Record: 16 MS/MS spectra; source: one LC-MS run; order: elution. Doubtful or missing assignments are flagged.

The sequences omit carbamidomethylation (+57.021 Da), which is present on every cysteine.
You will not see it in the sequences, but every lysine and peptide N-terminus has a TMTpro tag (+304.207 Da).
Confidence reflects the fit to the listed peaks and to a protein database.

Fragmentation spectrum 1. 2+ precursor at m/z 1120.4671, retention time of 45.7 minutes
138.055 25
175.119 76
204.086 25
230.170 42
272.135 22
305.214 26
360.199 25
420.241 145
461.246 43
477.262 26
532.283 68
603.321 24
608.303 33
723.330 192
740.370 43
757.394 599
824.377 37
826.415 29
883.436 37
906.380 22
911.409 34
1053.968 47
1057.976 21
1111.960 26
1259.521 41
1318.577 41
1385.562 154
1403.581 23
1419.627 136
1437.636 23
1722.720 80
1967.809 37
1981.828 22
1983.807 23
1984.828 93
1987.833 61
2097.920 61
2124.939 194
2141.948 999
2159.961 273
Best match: DGMDTSCSTGS[+79.9663]PGAATANR
Estimated probability: 99%
Explained intensity: 50%
Peak identities: y8 = 757.394, b4 = 723.330, b11-H3PO4 = 1385.562, b1 = 420.241, y15-H3PO4 = 1419.627, y18-H3PO4 = 1722.720, y1 = 175.119, y5 = 532.283, y8-NH3 = 740.370, y4 = 461.246, b9 = 1259.521, y14-H3PO4 = 1318.577, b5 = 824.377, y10-H3PO4 = 883.436, b6 = 911.409, b3 = 608.303, y9-H3PO4 = 826.415, whole tag = 305.214, precursor-NH3 2+ = 1111.960, b2 = 477.262, y3 = 360.199, y6 = 603.321, y9-H2O = 906.380, y2-NH3 = 272.135

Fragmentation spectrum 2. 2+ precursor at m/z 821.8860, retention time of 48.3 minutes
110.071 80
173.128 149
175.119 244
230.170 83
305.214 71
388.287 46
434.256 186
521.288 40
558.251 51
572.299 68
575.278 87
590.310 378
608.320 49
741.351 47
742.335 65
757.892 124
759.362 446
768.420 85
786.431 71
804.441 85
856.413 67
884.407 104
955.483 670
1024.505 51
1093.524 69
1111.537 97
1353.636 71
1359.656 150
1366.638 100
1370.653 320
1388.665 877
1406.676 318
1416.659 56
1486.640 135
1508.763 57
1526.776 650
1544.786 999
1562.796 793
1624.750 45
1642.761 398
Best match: ESS[+79.9663]PVPSPTSDR
Estimated probability: 99%
Explained intensity: 37%
Peak identities: y9 = 955.483, y7 = 759.362, precursor = 1642.761, b3-H3PO4 = 590.310, y1 = 175.119, b1 = 434.256, b5 = 884.407, y11-H3PO4 = 1111.537, y5 = 575.278, whole tag = 305.214, b10 = 1353.636, b5-H3PO4 = 786.431, a5 = 856.413, y7-NH3 = 742.335, y5-NH3 = 558.251, y10-H3PO4 = 1024.505, y7-H2O = 741.351, b2 = 521.288

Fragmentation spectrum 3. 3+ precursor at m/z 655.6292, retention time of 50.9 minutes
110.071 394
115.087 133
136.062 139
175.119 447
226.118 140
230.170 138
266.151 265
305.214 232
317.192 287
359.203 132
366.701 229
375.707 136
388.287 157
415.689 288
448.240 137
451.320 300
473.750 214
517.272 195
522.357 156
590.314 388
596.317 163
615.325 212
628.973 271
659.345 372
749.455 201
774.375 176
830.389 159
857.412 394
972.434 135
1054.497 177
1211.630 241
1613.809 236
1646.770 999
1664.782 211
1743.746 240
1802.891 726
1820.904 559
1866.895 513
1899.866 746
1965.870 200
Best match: SRS[+79.9663]DVDM[+15.9949]DAAAEAAR
Estimated probability: 60%
Other candidates: S[+79.9663]RSDVDM[+15.9949]DAAAEAAR (prob. 40%)
These differ only in where the modification sits.
Peak identities for the first candidate: y1 = 175.119, y9-CH4SO = 857.412, y7 = 659.345, b4 2+ = 415.689, y3 = 317.192, whole tag = 305.214, b4-H3PO4 2+ = 366.701, b6-H3PO4 2+ = 473.750, y5 = 517.272, y8 = 774.375, y10-CH4SO = 972.434

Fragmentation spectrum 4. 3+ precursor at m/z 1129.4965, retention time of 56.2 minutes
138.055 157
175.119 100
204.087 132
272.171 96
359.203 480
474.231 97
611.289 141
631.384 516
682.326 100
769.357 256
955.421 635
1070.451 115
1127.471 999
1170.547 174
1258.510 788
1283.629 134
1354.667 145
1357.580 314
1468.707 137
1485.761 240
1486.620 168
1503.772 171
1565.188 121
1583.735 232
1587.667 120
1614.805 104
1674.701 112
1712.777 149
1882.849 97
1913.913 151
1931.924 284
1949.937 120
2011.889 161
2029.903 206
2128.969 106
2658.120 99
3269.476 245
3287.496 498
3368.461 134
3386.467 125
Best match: RTS[+79.9663]PSEGALANDESTEVMGDGESAHDSPR
Estimated probability: 95%
Explained intensity: 81%
Peak identities: y11 = 1127.471, y12 = 1258.510, y9 = 955.421, b3-H3PO4 = 631.384, y3 = 359.203, y13 = 1357.580, b16-H3PO4 = 1931.924, y7 = 769.357, b12-H3PO4 = 1485.761, b12 = 1583.735, b16 = 2029.903, b8 = 1170.547, y14 = 1486.620, b16-H2O = 2011.889, b13 = 1712.777, b10 = 1354.667, y5 = 611.289, b11 = 1468.707, b9 = 1283.629, precursor = 3386.467, y15 = 1587.667, y10 = 1070.451, y16 = 1674.701, b17 = 2128.969, b13-H3PO4 = 1614.805, y6 = 682.326, y1 = 175.119, y26 = 2658.120, y4 = 474.231, b15-H2O = 1882.849, y2 = 272.171

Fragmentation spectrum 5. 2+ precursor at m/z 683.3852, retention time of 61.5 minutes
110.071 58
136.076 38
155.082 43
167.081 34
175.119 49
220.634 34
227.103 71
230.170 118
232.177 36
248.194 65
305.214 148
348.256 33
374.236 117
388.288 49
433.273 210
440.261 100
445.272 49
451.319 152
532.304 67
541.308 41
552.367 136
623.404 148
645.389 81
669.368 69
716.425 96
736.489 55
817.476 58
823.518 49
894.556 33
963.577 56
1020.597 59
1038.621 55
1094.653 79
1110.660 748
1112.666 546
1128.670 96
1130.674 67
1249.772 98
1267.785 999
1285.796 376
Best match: S[+79.9663]ASLATK
Estimated probability: 99%
Explained intensity: 20%
Peak identities: y1 = 451.319, y3 = 623.404, whole tag = 305.214, y2 = 552.367, b5-H3PO4 = 716.425, b4-H3PO4 = 645.389, b3-H3PO4 = 532.304, b6-H3PO4 = 817.476, y4 = 736.489, b2-H3PO4 = 445.272, y5 = 823.518, y6 = 894.556

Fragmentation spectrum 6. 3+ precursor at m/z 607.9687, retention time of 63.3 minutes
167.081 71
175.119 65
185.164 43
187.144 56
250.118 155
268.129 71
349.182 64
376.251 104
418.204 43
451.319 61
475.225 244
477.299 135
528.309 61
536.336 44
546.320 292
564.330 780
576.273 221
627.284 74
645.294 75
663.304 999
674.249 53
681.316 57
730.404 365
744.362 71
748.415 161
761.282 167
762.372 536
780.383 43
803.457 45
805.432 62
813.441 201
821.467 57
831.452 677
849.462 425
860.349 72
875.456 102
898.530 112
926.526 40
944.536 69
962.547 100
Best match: ATSPSTLVSTGS[+79.9663]SSR
Estimated probability: 75%
Other candidates: ATSPSTLVSTGSSS[+79.9663]R (prob. 10%); ATSPSTLVSTGSS[+79.9663]SR (prob. 5%)
These differ only in where the modification sits.
Peak identities for the first candidate: y7-H3PO4 = 663.304, b3 = 564.330, b6-H2O = 831.452, y8-H3PO4 = 762.372, b6 = 849.462, b5-H2O = 730.404, b3-H2O = 546.320, y5-H3PO4 = 475.225, y6-H3PO4 = 576.273, y7 = 761.282, b5 = 748.415, b2 = 477.299, b1 = 376.251, y9-H3PO4 = 875.456, b7 = 962.547, y8 = 860.349, b7-H2O = 944.536, y1 = 175.119, y3 = 349.182, a6 = 821.467, y6 = 674.249, a3 = 536.336, y4-H3PO4 = 418.204

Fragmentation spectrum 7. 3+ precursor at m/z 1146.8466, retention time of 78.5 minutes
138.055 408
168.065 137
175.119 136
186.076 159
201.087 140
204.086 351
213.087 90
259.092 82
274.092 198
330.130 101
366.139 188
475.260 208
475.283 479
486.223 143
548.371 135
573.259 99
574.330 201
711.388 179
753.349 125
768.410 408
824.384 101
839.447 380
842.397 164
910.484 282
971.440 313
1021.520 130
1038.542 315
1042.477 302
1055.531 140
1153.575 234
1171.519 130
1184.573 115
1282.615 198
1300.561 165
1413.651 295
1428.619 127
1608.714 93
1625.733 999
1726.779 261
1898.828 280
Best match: ST[+79.9663]PTAEAEEAGIGDTPNMEDQAAGHVTQAR
Estimated probability: 75%
Other candidates: S[+79.9663]TPTAEAEEAGIGDTPNMEDQAAGHVTQAR (prob. 15%)
These differ only in where the modification sits.
Peak identities for the first candidate: b2-H3PO4 = 475.283, y7 = 768.410, y8 = 839.447, y10 = 1038.542, b6 = 971.440, b7 = 1042.477, y13 = 1413.651, y9 = 910.484, y11 = 1153.575, y4 = 475.260, y5 = 574.330, y12 = 1282.615, y6 = 711.388, b9 = 1300.561, b5 = 842.397, int AE = 201.087, y1 = 175.119, y10-NH3 = 1021.520, b8 = 1171.519, b11 = 1428.619, b4-H2O = 753.349, b5-H2O = 824.384, int EAE = 330.130, b2 = 573.259, int EE = 259.092

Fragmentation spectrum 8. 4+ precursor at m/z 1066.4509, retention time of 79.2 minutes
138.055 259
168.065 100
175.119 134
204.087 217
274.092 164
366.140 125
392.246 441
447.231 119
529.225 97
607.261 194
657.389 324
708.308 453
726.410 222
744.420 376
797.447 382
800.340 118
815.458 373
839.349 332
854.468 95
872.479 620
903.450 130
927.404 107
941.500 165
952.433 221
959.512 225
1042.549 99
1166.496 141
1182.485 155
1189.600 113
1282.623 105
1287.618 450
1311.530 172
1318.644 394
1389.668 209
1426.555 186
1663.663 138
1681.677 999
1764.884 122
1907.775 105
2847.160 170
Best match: SPPASAGSTEEPTGSGEAAEAS[+79.9663]PEPSADEDDLMTCSNAR
Estimated probability: 70%
Other candidates: SPPASAGSTEEPTGS[+79.9663]GEAAEASPEPSADEDDLMTCSNAR (prob. 20%); SPPASAGSTEEPT[+79.9663]GSGEAAEASPEPSADEDDLMTCSNAR (prob. 10%)
These differ only in where the modification sits.
Peak identities for the first candidate: y15 = 1681.677, b7 = 872.479, y6 = 708.308, b1 = 392.246, b11 = 1318.644, b6-H2O = 797.447, b5 = 744.420, b6 = 815.458, y7 = 839.349, b4 = 657.389, b8 = 959.512, b5-H2O = 726.410, y8 = 952.433, y5 = 607.261, y12 = 1426.555, y11 = 1311.530, y28-H3PO4 = 2847.160, b8-H2O = 941.500, y10 = 1182.485, y15-H2O = 1663.663, y1 = 175.119, y4 = 447.231, b10 = 1189.600, y17 = 1907.775, b9-H2O = 1042.549, int PTGSGE = 529.225, b7-H2O = 854.468

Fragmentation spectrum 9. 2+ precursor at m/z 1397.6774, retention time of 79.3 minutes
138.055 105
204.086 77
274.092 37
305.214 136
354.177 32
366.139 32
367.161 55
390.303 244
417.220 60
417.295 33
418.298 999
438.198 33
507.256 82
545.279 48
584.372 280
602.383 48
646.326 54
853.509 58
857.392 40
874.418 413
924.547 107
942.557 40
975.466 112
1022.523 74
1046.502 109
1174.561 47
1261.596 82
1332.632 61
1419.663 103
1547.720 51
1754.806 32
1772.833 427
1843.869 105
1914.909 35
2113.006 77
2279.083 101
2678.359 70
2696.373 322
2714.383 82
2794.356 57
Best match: LPS[+79.9663]PTAAPQQSASQATPMTQGQGR
Estimated probability: 90%
Other candidates: LPSPT[+79.9663]AAPQQSASQATPMTQGQGR (prob. 5%)
These differ only in where the modification sits.
Explained intensity: 79%
Peak identities for the first candidate: b1 = 418.298, y17 = 1772.833, y8 = 874.418, b3-H3PO4 = 584.372, a1 = 390.303, whole tag = 305.214, y9 = 975.466, y10 = 1046.502, b7-H3PO4 = 924.547, y18 = 1843.869, y14 = 1419.663, y23-H3PO4 = 2279.083, y12 = 1261.596, y21 = 2113.006, b7 = 1022.523, y13 = 1332.632, y4 = 417.220, b6-H3PO4 = 853.509, precursor = 2794.356, y6 = 646.326, y15 = 1547.720, y5 = 545.279, y11 = 1174.561, y8-NH3 = 857.392, y19 = 1914.909, int PQQ = 354.177

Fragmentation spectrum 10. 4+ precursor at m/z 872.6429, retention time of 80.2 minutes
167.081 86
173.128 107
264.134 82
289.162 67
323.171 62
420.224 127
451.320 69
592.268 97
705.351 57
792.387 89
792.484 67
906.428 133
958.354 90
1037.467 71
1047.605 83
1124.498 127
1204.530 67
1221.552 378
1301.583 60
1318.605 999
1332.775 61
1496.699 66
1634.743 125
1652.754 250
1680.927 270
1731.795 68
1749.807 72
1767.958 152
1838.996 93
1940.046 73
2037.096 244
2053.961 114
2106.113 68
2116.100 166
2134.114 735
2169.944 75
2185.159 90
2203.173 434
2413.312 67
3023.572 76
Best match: SLTEMSSDFGHSS[+79.9663]PPPQPPSMNSLSSENR
Estimated probability: 50%
Other candidates: SLTEMSSDFGHS[+79.9663]SPPPQPPSMNSLSSENR (prob. 15%); S[+79.9663]LTEMSSDFGHSSPPPQPPSMNSLSSENR (prob. 10%); SLT[+79.9663]EMSSDFGHSSPPPQPPSMNSLSSENR (prob. 5%)
These differ only in where the modification sits.
Peak identities for the first candidate: y12 = 1318.605, y11 = 1221.552, b13-H3PO4 = 1652.754, y8 = 906.428, y10 = 1124.498, int PPPQ = 420.224, y5 = 592.268, y7 = 792.387, b17 = 2169.944, b14-H3PO4 = 1749.807, y9 = 1037.467, y2 = 289.162, y11-NH3 = 1204.530, b11 = 1496.699, int PPQ = 323.171, y12-NH3 = 1301.583, y6 = 705.351

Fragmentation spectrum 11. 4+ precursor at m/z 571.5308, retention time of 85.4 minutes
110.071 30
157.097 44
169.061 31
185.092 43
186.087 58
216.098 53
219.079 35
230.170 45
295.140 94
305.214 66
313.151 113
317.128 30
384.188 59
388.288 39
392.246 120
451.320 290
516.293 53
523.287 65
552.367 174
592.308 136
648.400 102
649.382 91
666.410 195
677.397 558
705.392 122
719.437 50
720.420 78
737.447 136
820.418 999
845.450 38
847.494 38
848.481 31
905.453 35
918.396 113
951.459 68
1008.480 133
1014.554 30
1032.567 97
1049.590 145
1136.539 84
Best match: SMS[+79.9663]LDMGQPSQANTK
Estimated probability: 99%
Explained intensity: 82%
Peak identities: b5-H3PO4 = 820.418, y1 = 451.320, y3 = 666.410, y2 = 552.367, y7 = 1049.590, b3-H3PO4 = 592.308, y4 = 737.447, b7-H3PO4 = 1008.480, b4-H3PO4 = 705.392, b1 = 392.246, b5 = 918.396, int QPS = 313.151, y3-H2O = 648.400, y7-NH3 = 1032.567, int QPS-H2O = 295.140, y3-NH3 = 649.382, b8-H3PO4 = 1136.539, y4-NH3 = 720.420, b6-H3PO4 = 951.459, whole tag = 305.214, b2 = 523.287, int PSQA = 384.188, int GQ = 186.087, y7-H2O 2+ = 516.293, int SQ = 216.098, y4-H2O = 719.437, int PS-CO = 157.097, int PS = 185.092, y5-H2O = 847.494, y5-NH3 = 848.481, int MGQ = 317.128

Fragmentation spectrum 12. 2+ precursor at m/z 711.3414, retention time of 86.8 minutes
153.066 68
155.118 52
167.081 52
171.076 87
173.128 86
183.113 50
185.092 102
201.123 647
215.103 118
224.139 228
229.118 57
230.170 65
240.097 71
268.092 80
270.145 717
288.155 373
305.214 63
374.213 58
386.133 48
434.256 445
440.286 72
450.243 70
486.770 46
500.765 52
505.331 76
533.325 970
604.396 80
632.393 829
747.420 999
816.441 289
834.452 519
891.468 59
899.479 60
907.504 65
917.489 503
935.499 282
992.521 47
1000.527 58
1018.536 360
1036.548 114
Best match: EVVDSTTSS[+79.9663]L
Estimated probability: 90%
Other candidates: EVVDSTTS[+79.9663]SL (prob. 10%)
These differ only in where the modification sits.
Explained intensity: 75%
Peak identities for the first candidate: b4 = 747.420, b2 = 533.325, b3 = 632.393, y2-H3PO4 = 201.123, b5 = 834.452, b6-H2O = 917.489, b1 = 434.256, y3-H3PO4 = 288.155, b7-H2O = 1018.536, b5-H2O = 816.441, b6 = 935.499, int VD = 215.103, b7 = 1036.548, a3 = 604.396, a2 = 505.331, a6 = 907.504, whole tag = 305.214, y3 = 386.133

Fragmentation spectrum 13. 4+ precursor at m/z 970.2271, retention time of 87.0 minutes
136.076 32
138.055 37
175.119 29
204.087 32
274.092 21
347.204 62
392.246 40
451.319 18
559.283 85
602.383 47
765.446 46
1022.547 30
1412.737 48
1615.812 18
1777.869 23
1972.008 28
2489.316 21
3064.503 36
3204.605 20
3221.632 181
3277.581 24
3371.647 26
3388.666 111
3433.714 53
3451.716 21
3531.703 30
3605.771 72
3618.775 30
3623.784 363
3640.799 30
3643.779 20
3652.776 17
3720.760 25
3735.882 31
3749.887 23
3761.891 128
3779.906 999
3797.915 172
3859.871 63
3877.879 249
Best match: SPLYQECLLAEAEGRPLREPGSSHLGS[+79.9663]PDTAR
Estimated probability: 70%
Other candidates: SPLYQECLLAEAEGRPLREPGSS[+79.9663]HLGSPDTAR (prob. 10%); SPLYQECLLAEAEGRPLREPGS[+79.9663]SHLGSPDTAR (prob. 10%)
These differ only in where the modification sits.
Peak identities for the first candidate: precursor = 3877.879, b27-H3PO4 = 3221.632, y31-H3PO4 = 3388.666, y5 = 559.283, b31-H3PO4 = 3605.771, y3 = 347.204, b29-H3PO4 = 3433.714, b3 = 602.383, b4 = 765.446, b1 = 392.246, immonium Y = 136.076, b6 = 1022.547, b29 = 3531.703, y1 = 175.119, y19-H3PO4 = 1972.008

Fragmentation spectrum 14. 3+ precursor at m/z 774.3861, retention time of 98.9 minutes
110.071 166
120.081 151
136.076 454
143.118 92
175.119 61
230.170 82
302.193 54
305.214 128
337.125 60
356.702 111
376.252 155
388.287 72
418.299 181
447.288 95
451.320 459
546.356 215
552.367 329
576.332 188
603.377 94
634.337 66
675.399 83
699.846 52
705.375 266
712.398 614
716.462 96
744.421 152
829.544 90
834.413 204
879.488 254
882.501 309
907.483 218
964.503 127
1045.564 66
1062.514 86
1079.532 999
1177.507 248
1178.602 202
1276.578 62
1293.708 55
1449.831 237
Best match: IQES[+79.9663]YGDVYGICTK
Estimated probability: 99%
Explained intensity: 65%
Peak identities: b7-H3PO4 = 1079.532, y3 = 712.398, y1 = 451.320, immonium Y = 136.076, y2 = 552.367, y5 = 882.501, b7 = 1177.507, b5-H3PO4 = 907.483, b2 = 546.356, b8-H3PO4 = 1178.602, b1 = 418.299, b4-H3PO4 = 744.421, whole tag = 305.214, b6-H3PO4 = 964.503, y3 2+ = 356.702, b3 = 675.399, y6 = 1045.564, b8 = 1276.578

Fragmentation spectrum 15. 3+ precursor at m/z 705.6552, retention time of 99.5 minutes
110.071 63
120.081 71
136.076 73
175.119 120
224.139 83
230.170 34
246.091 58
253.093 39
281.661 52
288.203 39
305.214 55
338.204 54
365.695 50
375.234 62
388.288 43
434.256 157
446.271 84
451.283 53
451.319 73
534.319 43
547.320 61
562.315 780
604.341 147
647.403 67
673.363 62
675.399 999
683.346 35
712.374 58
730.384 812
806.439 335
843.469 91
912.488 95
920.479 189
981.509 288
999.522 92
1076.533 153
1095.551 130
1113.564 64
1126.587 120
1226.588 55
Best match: EQLMNSS[+79.9663]LGS[+79.9663]GTASLR
Estimated probability: 55%
Other candidates: EQLMNS[+79.9663]SLGS[+79.9663]GTASLR (prob. 40%)
These differ only in where the modification sits.
Peak identities for the first candidate: b3 = 675.399, y8-H3PO4 = 730.384, b2 = 562.315, b4 = 806.439, b5 = 920.479, b1 = 434.256, b7-H3PO4 = 1076.533, y6 = 604.341, y1 = 175.119, y9-H3PO4 = 843.469, y4 = 446.271, a3 = 647.403, y3 = 375.234, y7-H3PO4 = 673.363, y5 = 547.320, int MN = 246.091, whole tag = 305.214, y8-H3PO4 2+ = 365.695, a2 = 534.319, y2 = 288.203

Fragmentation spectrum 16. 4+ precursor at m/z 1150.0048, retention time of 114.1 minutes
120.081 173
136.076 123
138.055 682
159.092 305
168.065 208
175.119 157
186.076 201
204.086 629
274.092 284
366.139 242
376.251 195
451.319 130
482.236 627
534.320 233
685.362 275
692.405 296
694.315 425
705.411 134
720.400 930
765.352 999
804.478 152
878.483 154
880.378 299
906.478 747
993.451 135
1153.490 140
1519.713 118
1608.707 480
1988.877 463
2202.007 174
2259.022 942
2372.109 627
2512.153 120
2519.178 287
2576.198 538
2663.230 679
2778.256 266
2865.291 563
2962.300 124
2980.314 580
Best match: ATGWWSS[+79.9663]DDNLDSDSGFLGGRPPGEPGGPFCLDAPDGSYR
Estimated probability: 55%
Other candidates: ATGWWS[+79.9663]SDDNLDSDSGFLGGRPPGEPGGPFCLDAPDGSYR (prob. 45%)
These differ only in where the modification sits.
Peak identities for the first candidate: y7 = 765.352, y22 = 2259.022, b4 = 720.400, b5 = 906.478, y26 = 2663.230, y4 = 482.236, y23 = 2372.109, y29 = 2980.314, y28 = 2865.291, y25 = 2576.198, y15 = 1608.707, y19 = 1988.877, y6 = 694.315, immonium W = 159.092, y8 = 880.378, a4 = 692.405, y24 = 2519.178, y27 = 2778.256, b3 = 534.320, b1 = 376.251, y21 = 2202.007, immonium F = 120.081, y1 = 175.119, a5 = 878.483, y10 = 1153.490, y29-H2O = 2962.300, immonium Y = 136.076, b11-H3PO4 = 1519.713

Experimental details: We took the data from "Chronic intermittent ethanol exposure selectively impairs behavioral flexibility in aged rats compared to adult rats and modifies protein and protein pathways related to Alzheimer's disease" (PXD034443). organism=Rattus norvegicus. Recorded for this sample: material: hippocampus; time: young adult (8 weeks old at start); extract: phosphopeptide enrichment; tmt mix: ethanol gavage and water gavage rats; fraction: 3. Peptides were produced with trypsin as the protease. Instrument used: Q Exactive HF.